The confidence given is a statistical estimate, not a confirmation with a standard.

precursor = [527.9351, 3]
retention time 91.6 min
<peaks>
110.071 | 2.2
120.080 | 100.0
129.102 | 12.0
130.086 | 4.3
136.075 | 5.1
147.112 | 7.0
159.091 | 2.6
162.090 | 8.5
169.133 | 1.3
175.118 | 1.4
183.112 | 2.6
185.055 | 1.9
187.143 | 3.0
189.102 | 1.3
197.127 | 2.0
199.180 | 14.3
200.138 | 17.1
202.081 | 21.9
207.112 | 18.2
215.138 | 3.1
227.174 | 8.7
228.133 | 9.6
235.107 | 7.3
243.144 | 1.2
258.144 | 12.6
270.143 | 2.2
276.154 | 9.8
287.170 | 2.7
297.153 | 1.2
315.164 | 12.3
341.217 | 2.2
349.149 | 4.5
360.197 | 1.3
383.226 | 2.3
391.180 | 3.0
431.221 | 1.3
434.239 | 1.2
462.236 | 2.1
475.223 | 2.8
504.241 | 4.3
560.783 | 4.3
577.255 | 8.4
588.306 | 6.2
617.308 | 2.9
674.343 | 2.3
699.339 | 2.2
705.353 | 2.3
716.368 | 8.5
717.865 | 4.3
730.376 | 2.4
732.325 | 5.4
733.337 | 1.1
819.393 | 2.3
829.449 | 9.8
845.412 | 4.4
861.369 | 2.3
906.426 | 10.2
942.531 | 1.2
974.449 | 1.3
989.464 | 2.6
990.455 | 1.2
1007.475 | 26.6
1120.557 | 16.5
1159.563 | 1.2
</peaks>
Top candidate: FSNIITSNKWDEK [near certain, 99%]
Molecular formula: C71H108N18O23
Precursor error: -0.0 ppm
Cleavages seen: 12 of 12
Organism: Saccharomyces cerevisiae
Precursor neutral mass: 1580.783 Da
Order taken from the database: none
Peak identities:
y1 147.112
y2 276.154
y3 391.180
y4 577.255
y5 705.353
y6 819.393
y7 906.426
y8 1007.475
y8++ 504.241
y9 1120.557
y9++ 560.783
y11++ 674.343
y12++ 717.865
b2 235.107
b3 349.149
b4 462.236
y1-H2O 129.102
y1-NH3 130.086
y2-H2O 258.144
y8-H2O 989.464
y8-NH3 990.455
a2 207.112
a4 434.239
IT-CO internal 187.143
IT-H2O internal 197.127
II-CO internal 199.180
NI-CO internal 200.138
SN internal 202.081
IT internal 215.138
II internal 227.174
NI internal 228.133
NK internal 243.144
SNI-H2O internal 297.153
SNI internal 315.164
NII internal 341.217
TSNK internal 431.221
immonium F 120.080
immonium W 159.091

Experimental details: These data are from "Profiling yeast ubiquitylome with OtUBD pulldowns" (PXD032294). The sample under study is from Saccharomyces cerevisiae. The sample: material: whole cell lysate, affinity pulldown eluate; medium: YPD; time: mid-exponential phase. The proteins underwent trypsin digestion. The instrument in this experiment was Q Exactive.